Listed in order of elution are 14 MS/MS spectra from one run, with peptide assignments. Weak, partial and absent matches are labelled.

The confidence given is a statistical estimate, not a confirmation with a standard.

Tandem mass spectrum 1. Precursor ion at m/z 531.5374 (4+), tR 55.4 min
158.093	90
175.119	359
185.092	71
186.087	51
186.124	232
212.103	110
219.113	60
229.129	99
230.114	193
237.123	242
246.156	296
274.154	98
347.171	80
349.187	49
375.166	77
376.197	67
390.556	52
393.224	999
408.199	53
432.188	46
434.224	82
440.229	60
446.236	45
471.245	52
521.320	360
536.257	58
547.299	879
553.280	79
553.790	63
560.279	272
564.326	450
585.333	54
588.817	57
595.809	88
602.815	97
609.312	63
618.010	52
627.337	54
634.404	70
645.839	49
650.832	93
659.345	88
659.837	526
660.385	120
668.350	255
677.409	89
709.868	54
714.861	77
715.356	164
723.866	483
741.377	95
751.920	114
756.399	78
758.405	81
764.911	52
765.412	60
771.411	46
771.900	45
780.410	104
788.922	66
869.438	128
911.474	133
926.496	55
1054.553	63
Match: GATYGKPVHHGVNQLK(+43.01)FAR 90%
Molecular formula: C95H147N31O25 | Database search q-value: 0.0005
Assignments:
* 158.093 = y1-NH3
* 175.119 = y1
* 186.124 = int(GK)
* 212.103 = b3-H2O
* 219.113 = int(FA)
* 229.129 = y2-NH3
* 230.114 = b3
* 246.156 = y2
* 274.154 = y4-NH3^2+
* 349.187 = int(YGK)
* 375.166 = b4-H2O
* 376.197 = y3-NH3
* 393.224 = y3
* 408.199 = int(HGVN)
* 432.188 = b5-H2O
* 440.229 = b13^3+
* 471.245 = int(PVHH)
* 547.299 = y4-NH3
* 553.280 = b11^2+
* 560.279 = b6-H2O
* 564.326 = y4
* 602.815 = b12^2+
* 627.337 = int(PVHHGV)
* 650.832 = b13-H2O^2+
* 659.837 = b13^2+
* 660.385 = y5-NH3
* 677.409 = y5
* 714.861 = b14-H2O^2+
* 715.356 = b14-NH3^2+
* 723.866 = b14^2+
* 756.399 = b8-H2O
* 764.911 = y13-NH3^2+
* 765.412 = y13-NH3^2+ isotope
* 771.900 = b15-NH3^2+
* 780.410 = b15^2+
* 911.474 = b9

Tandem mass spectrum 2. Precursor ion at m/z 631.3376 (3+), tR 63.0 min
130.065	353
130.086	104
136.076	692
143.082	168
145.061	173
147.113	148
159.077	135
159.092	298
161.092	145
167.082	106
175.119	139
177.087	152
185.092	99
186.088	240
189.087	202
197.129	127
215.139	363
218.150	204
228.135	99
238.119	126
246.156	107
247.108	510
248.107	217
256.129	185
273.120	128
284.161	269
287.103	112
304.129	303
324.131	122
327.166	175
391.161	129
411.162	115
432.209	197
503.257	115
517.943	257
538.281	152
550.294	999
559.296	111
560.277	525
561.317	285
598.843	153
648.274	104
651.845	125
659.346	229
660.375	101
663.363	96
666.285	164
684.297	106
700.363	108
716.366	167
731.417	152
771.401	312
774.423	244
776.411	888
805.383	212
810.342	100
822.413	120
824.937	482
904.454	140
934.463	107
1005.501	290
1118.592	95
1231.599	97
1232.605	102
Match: KVDGSVNAYAINVSQK(+43.01)R 90%
Molecular formula: C80H134N26O27 | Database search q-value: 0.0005
Assignments:
* 136.076 = imm(Y)
* 175.119 = y1
* 503.257 = b10^2+
* 561.317 = y4
* 660.375 = y5
* 700.363 = b7
* 771.401 = b8
* 774.423 = y6
* 934.463 = b9
* 1005.501 = b10
* 1118.592 = b11

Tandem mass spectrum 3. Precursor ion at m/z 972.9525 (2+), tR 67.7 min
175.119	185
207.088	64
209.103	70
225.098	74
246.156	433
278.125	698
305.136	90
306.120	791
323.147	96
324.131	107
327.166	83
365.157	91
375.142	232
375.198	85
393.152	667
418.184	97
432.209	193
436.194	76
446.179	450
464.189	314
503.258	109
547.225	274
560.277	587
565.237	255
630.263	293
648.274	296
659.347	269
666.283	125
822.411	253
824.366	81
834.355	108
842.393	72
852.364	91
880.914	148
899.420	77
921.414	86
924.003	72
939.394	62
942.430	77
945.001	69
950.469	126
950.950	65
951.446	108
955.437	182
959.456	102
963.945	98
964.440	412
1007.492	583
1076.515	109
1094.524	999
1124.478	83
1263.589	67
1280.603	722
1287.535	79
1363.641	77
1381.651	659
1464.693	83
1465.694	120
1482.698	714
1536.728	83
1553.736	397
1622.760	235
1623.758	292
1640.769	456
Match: none found

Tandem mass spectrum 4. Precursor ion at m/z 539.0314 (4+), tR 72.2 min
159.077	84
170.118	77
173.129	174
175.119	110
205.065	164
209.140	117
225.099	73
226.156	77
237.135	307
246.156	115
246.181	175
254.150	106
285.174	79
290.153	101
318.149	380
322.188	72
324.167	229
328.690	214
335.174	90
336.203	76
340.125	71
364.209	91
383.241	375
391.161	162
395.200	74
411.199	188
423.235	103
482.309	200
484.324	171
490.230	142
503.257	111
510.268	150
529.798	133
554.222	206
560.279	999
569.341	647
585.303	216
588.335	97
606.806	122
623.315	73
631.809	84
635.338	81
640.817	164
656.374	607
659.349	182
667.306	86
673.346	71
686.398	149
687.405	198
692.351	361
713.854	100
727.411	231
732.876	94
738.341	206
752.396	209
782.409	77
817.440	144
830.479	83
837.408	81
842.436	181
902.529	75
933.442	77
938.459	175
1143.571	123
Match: M(+15.99)GIK(+43.01)TVAIHSDVDASSVHVK 90%
Molecular formula: C91H153N27O31S | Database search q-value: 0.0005
Assignments:
* 205.065 = b2
* 246.181 = y2
* 254.150 = b3-CH4SO
* 285.174 = y5^2+
* 290.153 = a3
* 318.149 = b3
* 322.188 = int(AIH)
* 324.167 = int(SVH)
* 328.690 = y6^2+
* 336.203 = int(VHV)
* 340.125 = int(HSD)
* 364.209 = y7^2+
* 383.241 = y3
* 411.199 = int(SSVH)
* 423.235 = int(SVHV)
* 482.309 = y4
* 569.341 = y5
* 606.806 = b11^2+
* 631.809 = y12-H2O^2+
* 640.817 = y12^2+
* 656.374 = y6
* 713.854 = b13^2+
* 727.411 = y7
* 732.876 = y14^2+
* 782.409 = y15^2+
* 842.436 = y8
* 1143.571 = y11

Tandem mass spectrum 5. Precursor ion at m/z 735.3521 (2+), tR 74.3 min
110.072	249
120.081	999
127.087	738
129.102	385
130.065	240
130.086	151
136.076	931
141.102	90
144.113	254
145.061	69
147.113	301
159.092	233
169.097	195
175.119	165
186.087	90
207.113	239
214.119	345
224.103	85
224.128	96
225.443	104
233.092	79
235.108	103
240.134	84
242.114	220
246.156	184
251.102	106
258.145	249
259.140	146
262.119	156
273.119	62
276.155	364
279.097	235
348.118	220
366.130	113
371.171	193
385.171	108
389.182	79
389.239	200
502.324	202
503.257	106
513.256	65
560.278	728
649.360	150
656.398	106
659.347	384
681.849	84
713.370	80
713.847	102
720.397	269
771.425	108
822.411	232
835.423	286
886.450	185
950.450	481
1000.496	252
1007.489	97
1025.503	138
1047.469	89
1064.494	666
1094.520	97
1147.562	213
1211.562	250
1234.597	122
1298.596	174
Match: K(+43.01)SFNDDAM(+15.99)LIEK 85%; else (+43.01)-KSFNDDAM(+15.99)LIEK 5%
Too few site-determining ions to place the modification firmly.
Molecular formula: C62H100N16O23S
Assignments, taking the likeliest candidate:
* 120.081 = imm(F)
* 129.102 = y1-H2O
* 130.086 = y1-NH3
* 144.113 = a1
* 147.113 = y1
* 242.114 = b2-NH3
* 258.145 = y2-H2O
* 259.140 = b2
* 276.155 = y2
* 389.182 = b3-NH3
* 389.239 = y3
* 502.324 = y4
* 503.257 = int(M(+15.99)LIE)
* 649.360 = y5
* 656.398 = y6-CH4SO
* 720.397 = y6
* 771.425 = y7-CH4SO
* 835.423 = y7
* 886.450 = y8-CH4SO
* 950.450 = y8
* 1000.496 = y9-CH4SO
* 1047.469 = y9-NH3
* 1064.494 = y9
* 1147.562 = y10-CH4SO
* 1211.562 = y10
* 1234.597 = y11-CH4SO
* 1298.596 = y11

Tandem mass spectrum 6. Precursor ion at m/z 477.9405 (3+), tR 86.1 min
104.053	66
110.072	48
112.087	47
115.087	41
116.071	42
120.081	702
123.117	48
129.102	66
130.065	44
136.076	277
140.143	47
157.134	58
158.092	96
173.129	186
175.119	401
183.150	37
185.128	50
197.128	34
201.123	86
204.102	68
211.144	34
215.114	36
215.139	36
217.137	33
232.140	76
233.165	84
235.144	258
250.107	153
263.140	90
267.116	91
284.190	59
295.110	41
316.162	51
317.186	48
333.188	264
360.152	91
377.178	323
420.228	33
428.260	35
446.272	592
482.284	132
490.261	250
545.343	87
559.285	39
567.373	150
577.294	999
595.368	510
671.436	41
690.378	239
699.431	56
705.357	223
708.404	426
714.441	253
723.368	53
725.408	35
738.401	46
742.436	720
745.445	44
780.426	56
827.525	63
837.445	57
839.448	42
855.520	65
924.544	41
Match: RPK(+43.01)GLFISISDR 85%
Molecular formula: C63H106N20O18 | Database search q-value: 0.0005
Assignments:
* 112.087 = imm(R-NH3)
* 120.081 = imm(F)
* 158.092 = y1-NH3
* 173.129 = int(IS-CO)
* 175.119 = y1
* 201.123 = int(IS)
* 360.152 = y3-NH3
* 377.178 = y3
* 428.260 = b7^2+
* 482.284 = b4
* 490.261 = y4
* 559.285 = y5-H2O
* 567.373 = a5
* 577.294 = y5
* 595.368 = b5
* 690.378 = y6
* 714.441 = a6
* 725.408 = b6-NH3
* 742.436 = b6
* 827.525 = a7
* 837.445 = y7
* 855.520 = b7
* 924.544 = b8-H2O

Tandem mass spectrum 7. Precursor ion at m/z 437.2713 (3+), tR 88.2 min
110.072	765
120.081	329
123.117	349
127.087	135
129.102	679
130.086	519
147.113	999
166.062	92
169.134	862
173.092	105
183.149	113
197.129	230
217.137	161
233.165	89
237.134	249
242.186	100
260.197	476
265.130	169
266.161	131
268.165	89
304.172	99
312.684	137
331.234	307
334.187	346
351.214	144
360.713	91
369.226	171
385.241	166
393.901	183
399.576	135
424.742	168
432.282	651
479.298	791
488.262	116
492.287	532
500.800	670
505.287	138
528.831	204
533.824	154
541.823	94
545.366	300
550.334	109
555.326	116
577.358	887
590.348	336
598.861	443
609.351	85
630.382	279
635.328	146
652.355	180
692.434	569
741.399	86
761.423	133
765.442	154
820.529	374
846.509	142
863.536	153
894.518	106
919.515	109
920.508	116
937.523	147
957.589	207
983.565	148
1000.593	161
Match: IPVHK(+43.01)FITALK 70%; else (+43.01)-IPVHKFITALK 15%
Too few site-determining ions to place the modification firmly.
Assignments, taking the likeliest candidate:
* 110.072 = imm(H)
* 120.081 = imm(F)
* 129.102 = y1-H2O
* 130.086 = y1-NH3
* 147.113 = y1
* 169.134 = int(PV-CO)
* 173.092 = int(TA)
* 183.149 = a2
* 197.129 = int(PV)
* 237.134 = int(VH)
* 242.186 = y2-H2O
* 260.197 = y2
* 331.234 = y3
* 334.187 = int(PVH)
* 399.576 = y10^3+
* 432.282 = y4
* 492.287 = y8-NH3^2+
* 500.800 = y8^2+
* 505.287 = int(PVHK(+43.01))
* 541.823 = y9-NH3^2+
* 545.366 = y5
* 550.334 = y9^2+
* 590.348 = y10-NH3^2+
* 598.861 = y10^2+
* 652.355 = int(PVHK(+43.01)F)
* 692.434 = y6
* 765.442 = b6
* 846.509 = y7-NH3
* 863.536 = y7
* 983.565 = y8-NH3
* 1000.593 = y8

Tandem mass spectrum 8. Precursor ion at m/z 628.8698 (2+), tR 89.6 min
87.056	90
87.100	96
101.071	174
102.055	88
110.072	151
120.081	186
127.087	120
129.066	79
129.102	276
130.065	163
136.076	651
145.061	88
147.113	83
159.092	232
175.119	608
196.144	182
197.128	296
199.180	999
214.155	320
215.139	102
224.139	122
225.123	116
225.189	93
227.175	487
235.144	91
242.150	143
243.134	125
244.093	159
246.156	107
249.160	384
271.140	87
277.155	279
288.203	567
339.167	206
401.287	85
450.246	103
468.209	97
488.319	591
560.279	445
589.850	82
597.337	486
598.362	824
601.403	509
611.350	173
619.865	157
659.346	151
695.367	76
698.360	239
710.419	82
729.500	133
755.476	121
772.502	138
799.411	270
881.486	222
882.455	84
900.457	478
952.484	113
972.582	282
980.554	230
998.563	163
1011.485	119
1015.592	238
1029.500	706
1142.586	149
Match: QLNEK(+43.01)ISLLR 90%
Molecular formula: C54H97N17O17 | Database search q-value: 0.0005
Assignments:
* 87.056 = imm(N)
* 101.071 = a1
* 102.055 = imm(E)
* 175.119 = y1
* 214.155 = a2
* 224.139 = b2-H2O
* 225.123 = b2-NH3
* 242.150 = b2
* 288.203 = y2
* 339.167 = b3-NH3
* 401.287 = y3
* 468.209 = b4-NH3
* 488.319 = y4
* 601.403 = y5
* 619.865 = p-H2O^2+
* 755.476 = y6-NH3
* 772.502 = y6
* 998.563 = y8-NH3
* 1015.592 = y8

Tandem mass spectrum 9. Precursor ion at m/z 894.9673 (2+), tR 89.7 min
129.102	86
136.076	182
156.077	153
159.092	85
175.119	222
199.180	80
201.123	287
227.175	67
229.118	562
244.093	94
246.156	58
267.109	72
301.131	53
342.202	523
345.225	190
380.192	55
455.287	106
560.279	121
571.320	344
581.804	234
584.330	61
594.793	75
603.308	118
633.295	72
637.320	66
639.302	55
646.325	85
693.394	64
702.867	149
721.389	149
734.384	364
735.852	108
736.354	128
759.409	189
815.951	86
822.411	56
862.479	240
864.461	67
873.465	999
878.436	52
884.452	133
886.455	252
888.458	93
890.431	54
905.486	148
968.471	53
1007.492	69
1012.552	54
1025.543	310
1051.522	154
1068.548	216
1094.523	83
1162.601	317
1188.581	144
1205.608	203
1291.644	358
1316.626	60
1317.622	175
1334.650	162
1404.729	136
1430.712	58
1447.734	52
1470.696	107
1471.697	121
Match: DILIEHYK(+43.01)YPEGIR 90%
Molecular formula: C82H125N21O24 | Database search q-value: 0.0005
Assignments:
* 136.076 = imm(Y)
* 175.119 = y1
* 199.180 = int(IL-CO)
* 201.123 = a2
* 227.175 = int(IL)
* 229.118 = b2
* 267.109 = int(EH)
* 301.131 = int(HY)
* 342.202 = b3
* 345.225 = y3
* 380.192 = int(IEH)
* 455.287 = b4
* 571.320 = y5
* 584.330 = b5
* 594.793 = y9-NH3^2+
* 603.308 = y9^2+
* 693.394 = a6
* 721.389 = b6
* 734.384 = y6
* 884.452 = b7
* 886.455 = p-NH3^2+
* 888.458 = y7-NH3
* 905.486 = y7
* 1051.522 = y8-NH3
* 1068.548 = y8
* 1188.581 = y9-NH3
* 1205.608 = y9
* 1317.622 = y10-NH3
* 1334.650 = y10
* 1430.712 = y11-NH3
* 1447.734 = y11

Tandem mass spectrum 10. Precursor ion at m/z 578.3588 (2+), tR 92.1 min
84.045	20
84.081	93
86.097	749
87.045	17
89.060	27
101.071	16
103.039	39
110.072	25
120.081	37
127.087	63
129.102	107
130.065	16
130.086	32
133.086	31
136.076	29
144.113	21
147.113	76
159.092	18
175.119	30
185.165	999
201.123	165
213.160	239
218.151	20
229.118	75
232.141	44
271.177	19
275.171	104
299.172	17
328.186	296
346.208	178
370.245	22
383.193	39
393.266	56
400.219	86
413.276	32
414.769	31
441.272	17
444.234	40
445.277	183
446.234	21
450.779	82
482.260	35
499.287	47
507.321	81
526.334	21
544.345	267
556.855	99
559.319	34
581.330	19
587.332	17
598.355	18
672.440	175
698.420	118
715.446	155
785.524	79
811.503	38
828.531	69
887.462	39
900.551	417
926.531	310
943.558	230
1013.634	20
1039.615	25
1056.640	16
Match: VIDIK(+43.01)VVAGAK 90%
Molecular formula: C52H94N14O15 | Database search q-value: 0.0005
Assignments:
* 84.081 = imm(K-NH3)
* 86.097 = imm(L/I)
* 129.102 = y1-H2O
* 130.086 = y1-NH3
* 147.113 = y1
* 185.165 = a2
* 201.123 = y2-NH3
* 213.160 = b2
* 218.151 = y2
* 229.118 = int(ID)
* 271.177 = int(K(+43.01)V)
* 275.171 = y3
* 299.172 = int(VAGA)
* 328.186 = b3
* 346.208 = y4
* 370.245 = int(K(+43.01)VV)
* 400.219 = int(DIK(+43.01))
* 413.276 = a4
* 414.769 = y8^2+
* 441.272 = b4
* 445.277 = y5
* 499.287 = int(DIK(+43.01)V)
* 544.345 = y6
* 698.420 = y7-NH3
* 715.446 = y7
* 811.503 = y8-NH3
* 828.531 = y8
* 926.531 = y9-NH3
* 943.558 = y9
* 1039.615 = y10-NH3
* 1056.640 = y10

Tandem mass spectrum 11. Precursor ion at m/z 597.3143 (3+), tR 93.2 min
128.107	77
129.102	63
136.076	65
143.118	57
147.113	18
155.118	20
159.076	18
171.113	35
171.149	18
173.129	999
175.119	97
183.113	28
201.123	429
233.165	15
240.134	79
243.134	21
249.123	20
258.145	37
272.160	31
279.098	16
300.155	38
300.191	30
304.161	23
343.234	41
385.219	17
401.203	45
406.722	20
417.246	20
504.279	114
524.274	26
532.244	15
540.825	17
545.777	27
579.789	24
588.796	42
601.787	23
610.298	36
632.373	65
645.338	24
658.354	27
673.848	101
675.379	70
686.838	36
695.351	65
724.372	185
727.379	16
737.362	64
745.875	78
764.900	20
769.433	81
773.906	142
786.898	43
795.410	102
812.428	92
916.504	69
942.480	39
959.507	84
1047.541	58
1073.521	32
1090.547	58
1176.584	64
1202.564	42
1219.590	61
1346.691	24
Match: no peptide assigned

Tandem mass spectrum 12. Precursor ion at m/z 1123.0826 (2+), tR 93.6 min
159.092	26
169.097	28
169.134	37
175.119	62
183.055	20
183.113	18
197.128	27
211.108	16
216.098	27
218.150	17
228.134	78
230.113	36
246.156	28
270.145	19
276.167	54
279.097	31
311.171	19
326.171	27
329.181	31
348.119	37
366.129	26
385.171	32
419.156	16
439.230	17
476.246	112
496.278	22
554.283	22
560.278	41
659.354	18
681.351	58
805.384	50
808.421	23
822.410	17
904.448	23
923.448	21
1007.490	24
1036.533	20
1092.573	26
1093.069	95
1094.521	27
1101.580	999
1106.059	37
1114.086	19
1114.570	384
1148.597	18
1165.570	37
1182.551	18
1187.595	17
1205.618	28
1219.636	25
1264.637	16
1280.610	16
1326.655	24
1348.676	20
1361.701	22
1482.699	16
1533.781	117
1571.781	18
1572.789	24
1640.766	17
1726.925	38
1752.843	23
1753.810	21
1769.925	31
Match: RNQK(+43.01)VVEEAPSIFLDAETR 20%; else (+43.01)-RNQKVVEEAPSIFLDAETR 15%
Too few site-determining ions to place the modification firmly.
Assignments, taking the likeliest candidate:
* 175.119 = y1
* 276.167 = y2
* 385.171 = int(EAPS)
* 476.246 = y4
* 1114.086 = p-H2O^2+
* 1114.570 = p-NH3^2+
* 1148.597 = y10
* 1219.636 = y11
* 1264.637 = b11-NH3
* 1348.676 = y12
* 1769.925 = b15

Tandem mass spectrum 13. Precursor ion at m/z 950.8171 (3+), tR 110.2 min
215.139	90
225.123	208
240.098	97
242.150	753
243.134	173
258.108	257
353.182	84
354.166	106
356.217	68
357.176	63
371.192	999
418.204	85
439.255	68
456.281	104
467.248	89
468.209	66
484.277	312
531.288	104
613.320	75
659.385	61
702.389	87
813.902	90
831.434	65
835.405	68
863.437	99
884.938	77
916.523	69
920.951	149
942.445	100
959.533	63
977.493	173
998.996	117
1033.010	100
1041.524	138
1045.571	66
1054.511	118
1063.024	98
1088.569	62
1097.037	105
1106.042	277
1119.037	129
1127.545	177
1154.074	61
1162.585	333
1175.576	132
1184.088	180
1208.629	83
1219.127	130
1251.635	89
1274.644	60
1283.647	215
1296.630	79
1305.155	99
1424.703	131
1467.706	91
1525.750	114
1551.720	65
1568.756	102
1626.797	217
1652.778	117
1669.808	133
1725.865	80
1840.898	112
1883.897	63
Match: IQEIIEQLDVTTSEYEKEK(+43.01)LNER 85%
Molecular formula: C122H200N32O46 | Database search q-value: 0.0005
Assignments:
* 215.139 = int(EI-CO)
* 225.123 = b2-NH3
* 240.098 = int(QE-H2O)
* 242.150 = b2
* 243.134 = int(EI)
* 258.108 = int(QE)
* 353.182 = b3-H2O
* 354.166 = b3-NH3
* 356.217 = int(EII)
* 357.176 = int(QLD)
* 371.192 = b3
* 418.204 = y3
* 456.281 = a4
* 467.248 = b4-NH3
* 484.277 = b4
* 531.288 = y4
* 702.389 = y5
* 831.434 = y6
* 835.405 = y13^2+
* 884.938 = y14^2+
* 942.445 = y15^2+
* 959.533 = y7
* 998.996 = y16^2+
* 1054.511 = y17-NH3^2+
* 1063.024 = y17^2+
* 1088.569 = y8
* 1119.037 = y18-NH3^2+
* 1127.545 = y18^2+
* 1175.576 = y19-NH3^2+
* 1184.088 = y19^2+
* 1251.635 = y9
* 1296.630 = y21-NH3^2+
* 1305.155 = y21^2+
* 1467.706 = y11
* 1551.720 = y12-NH3
* 1568.756 = y12
* 1652.778 = y13-NH3
* 1669.808 = y13
* 1883.897 = y15

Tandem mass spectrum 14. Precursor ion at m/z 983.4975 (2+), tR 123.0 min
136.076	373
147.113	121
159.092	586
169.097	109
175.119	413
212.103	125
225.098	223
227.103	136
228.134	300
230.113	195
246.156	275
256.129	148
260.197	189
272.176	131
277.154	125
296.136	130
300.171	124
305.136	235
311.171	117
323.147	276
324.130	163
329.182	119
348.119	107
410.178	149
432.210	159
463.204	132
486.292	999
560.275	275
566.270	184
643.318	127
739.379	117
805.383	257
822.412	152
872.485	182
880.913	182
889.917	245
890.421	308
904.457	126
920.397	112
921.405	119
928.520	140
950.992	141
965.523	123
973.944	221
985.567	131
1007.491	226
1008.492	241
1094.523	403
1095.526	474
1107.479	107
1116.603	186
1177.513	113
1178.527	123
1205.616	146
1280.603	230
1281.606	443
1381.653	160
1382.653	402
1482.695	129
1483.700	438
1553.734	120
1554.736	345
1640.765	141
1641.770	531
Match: VSSFEEK(+43.01)MISDAIPELK 40%
Assignments:
* 147.113 = y1
* 169.097 = b2-H2O
* 256.129 = b3-H2O
* 260.197 = y2
* 486.292 = y4
* 872.485 = y8
* 985.567 = y9
* 1094.523 = b9
* 1095.526 = b9 isotope
* 1116.603 = y10

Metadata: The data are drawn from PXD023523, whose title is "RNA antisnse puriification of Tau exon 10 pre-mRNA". Sampled organism(s): Homo sapiens. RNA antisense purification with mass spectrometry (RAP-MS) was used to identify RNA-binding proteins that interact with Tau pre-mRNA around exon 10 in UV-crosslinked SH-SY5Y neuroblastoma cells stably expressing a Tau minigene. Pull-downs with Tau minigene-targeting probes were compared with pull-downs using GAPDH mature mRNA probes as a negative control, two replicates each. The sample: strain: SH-SY5Y; material: cells; genotype: stably expressing Tau minigene; treatment: GAPDH mRNA probe pull-down (control); extract: RNA antisense purification after UV crosslinking. Digestion was done with trypsin. The peptide ions were fragmented by HCD; the mass spectrometer was Q Exactive HF.